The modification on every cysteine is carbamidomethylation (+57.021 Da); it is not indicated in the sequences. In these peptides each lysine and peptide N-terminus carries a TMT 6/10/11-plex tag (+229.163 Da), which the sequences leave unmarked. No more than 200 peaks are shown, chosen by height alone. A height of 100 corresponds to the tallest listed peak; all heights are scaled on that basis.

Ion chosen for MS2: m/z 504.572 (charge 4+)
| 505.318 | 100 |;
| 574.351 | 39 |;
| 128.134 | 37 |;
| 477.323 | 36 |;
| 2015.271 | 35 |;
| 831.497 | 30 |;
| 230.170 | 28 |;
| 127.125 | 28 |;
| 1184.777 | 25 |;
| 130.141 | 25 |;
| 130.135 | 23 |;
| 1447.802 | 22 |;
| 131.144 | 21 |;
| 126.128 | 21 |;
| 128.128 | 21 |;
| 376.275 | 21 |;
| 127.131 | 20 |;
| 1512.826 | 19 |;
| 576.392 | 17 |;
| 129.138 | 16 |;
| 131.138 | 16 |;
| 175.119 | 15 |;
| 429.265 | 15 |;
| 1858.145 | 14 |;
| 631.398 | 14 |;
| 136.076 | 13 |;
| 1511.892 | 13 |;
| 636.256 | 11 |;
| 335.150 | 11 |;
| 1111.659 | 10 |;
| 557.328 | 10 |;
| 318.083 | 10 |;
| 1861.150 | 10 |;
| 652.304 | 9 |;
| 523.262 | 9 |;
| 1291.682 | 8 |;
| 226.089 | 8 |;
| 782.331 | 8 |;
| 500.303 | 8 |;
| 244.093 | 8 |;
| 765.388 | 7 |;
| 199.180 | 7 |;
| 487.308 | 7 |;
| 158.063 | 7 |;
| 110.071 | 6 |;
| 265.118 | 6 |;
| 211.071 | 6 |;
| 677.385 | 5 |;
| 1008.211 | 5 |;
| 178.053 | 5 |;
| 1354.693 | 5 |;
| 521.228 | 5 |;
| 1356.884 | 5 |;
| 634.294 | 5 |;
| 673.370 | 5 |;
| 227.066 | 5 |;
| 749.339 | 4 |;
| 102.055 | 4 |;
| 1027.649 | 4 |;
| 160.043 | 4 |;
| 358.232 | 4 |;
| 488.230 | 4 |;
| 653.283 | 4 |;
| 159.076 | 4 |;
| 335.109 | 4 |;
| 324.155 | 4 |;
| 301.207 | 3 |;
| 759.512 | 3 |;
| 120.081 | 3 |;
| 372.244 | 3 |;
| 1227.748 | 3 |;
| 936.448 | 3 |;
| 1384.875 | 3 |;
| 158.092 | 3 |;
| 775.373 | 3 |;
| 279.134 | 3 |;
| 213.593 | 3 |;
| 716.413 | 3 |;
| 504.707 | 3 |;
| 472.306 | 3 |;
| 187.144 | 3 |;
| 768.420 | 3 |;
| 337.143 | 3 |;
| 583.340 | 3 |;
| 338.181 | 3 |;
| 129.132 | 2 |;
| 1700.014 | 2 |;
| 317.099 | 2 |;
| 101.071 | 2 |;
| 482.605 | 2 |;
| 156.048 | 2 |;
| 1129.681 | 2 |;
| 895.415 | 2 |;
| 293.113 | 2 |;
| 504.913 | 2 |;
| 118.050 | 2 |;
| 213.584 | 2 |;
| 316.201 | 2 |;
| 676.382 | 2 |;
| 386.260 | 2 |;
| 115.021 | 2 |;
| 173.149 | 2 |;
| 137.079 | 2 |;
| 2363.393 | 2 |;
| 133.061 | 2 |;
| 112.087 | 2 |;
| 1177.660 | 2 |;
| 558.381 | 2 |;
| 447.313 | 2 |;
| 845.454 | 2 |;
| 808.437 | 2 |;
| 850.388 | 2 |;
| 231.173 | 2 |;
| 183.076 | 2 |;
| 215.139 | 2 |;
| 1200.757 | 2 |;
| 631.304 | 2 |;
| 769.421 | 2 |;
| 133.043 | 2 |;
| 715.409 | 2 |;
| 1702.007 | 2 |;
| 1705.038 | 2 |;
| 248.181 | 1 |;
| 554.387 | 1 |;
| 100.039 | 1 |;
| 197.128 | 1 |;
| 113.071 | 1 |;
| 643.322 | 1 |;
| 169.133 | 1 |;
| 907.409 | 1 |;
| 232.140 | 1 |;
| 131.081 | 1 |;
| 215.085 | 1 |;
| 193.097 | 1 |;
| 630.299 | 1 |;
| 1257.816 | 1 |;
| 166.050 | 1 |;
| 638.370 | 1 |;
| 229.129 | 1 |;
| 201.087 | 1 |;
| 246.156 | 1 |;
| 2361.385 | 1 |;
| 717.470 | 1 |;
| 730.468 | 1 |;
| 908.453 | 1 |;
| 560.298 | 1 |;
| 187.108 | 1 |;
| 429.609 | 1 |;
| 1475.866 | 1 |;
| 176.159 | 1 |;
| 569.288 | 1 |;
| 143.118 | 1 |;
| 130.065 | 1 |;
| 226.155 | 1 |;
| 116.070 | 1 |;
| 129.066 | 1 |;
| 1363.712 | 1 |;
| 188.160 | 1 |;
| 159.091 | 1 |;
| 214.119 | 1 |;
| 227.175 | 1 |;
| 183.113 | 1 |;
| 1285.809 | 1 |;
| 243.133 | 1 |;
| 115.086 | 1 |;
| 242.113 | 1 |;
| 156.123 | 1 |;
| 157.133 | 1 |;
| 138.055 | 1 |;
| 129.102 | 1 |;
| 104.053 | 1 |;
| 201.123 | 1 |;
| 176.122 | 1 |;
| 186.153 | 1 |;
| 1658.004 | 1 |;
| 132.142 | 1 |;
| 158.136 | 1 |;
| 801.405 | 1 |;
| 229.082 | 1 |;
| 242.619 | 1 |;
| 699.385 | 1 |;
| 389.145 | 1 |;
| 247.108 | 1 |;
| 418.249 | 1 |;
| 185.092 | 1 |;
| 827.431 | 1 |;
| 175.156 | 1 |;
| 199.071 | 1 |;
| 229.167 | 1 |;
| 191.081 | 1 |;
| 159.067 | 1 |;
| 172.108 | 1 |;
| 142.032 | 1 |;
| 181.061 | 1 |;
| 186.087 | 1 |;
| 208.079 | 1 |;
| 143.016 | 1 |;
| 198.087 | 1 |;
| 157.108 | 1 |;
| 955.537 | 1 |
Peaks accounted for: y1 (376.275), y2 (447.313), y4 (631.398), y4++ (316.201), y5 (730.468), y7 (1184.777), b3 (831.497), b5 (1285.809), b6 (1384.875), a5 (1257.816), a6 (1356.884), precursor (2015.271), imm. E (102.055), tag ion (230.170), tag reporter (126.128), tag reporter (127.125), tag reporter (127.131), tag reporter (128.128), tag reporter (128.134), tag reporter (129.132), tag reporter (129.138), tag reporter (130.135), tag reporter (130.141), tag reporter (131.138), tag reporter (131.144), tag reporter iso1 (132.142), tag ion iso1 (231.173)
Interpretation: EKDPKVPSAK, 0.90
Chemical formula: C80[13C]16H163N17[15N]4O24
Calculated monoisotopic mass: 2014.2598 Da
Matched intensity: 36%
Taxon: Homo sapiens
Precursor neutral mass: 2014.259 Da

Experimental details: The sample comes from Homo sapiens. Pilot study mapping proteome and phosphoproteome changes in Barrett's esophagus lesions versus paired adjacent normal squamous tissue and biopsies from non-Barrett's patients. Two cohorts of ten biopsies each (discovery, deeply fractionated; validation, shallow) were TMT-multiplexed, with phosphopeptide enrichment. Enzyme used for proteolysis: trypsin. Acquisition instrument: Q Exactive HF-X. Fragment m/z values are singly charged equivalents where a charge could be assigned, and as recorded otherwise.